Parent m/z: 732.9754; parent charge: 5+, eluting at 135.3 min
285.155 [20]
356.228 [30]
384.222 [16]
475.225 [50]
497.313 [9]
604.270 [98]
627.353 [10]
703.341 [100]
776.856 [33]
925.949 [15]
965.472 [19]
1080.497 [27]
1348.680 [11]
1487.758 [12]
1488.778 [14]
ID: LGNVLFGDWKDIEPLLANLTENKDYVVEQDGR
Est. probability: 90%
Competing matches: none
Calculated mass: 3659.8471 Da; Explained intensity: 97%; Bonds covered: 11 of 31; From protein: 2,3,4,5-tetrahydropyridine-2,6-dicarboxylate N-acetyltransferase (dapH, Q8DVY7); Neutral mass: 3659.841 Da; Residues the ladder does not order: L1-N3, F6-E13, P14-L16, A17-L19, T20-K23, Y25-V26, Q29-R32
Interpreted peaks:
285.155 [20] "b3+"
356.228 [30] "a4+"
384.222 [16] "b4+"
475.225 [50] "y4+"
497.313 [9] "b5+"
604.270 [98] "y5+"
627.353 [10] "b6-NH3+"
703.341 [100] "y6+"
776.856 [33] "y13++"
925.949 [15] "y16++"
965.472 [19] "y8+"
1080.497 [27] "y9+"
1348.680 [11] "b24++"
1487.758 [12] "b13+"
1488.778 [14] "unknown"

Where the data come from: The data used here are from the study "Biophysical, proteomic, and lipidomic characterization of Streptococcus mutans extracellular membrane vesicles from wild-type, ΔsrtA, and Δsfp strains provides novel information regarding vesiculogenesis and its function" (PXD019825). The sample originates from Streptococcus mutans serotype C. Experimental condition: material: cytoplasmic membrane; medium: Terleckyj defined medium; genotype: srtA deletion. The peptides come from proteins digested with trypsin. Recorded on Q Exactive HF.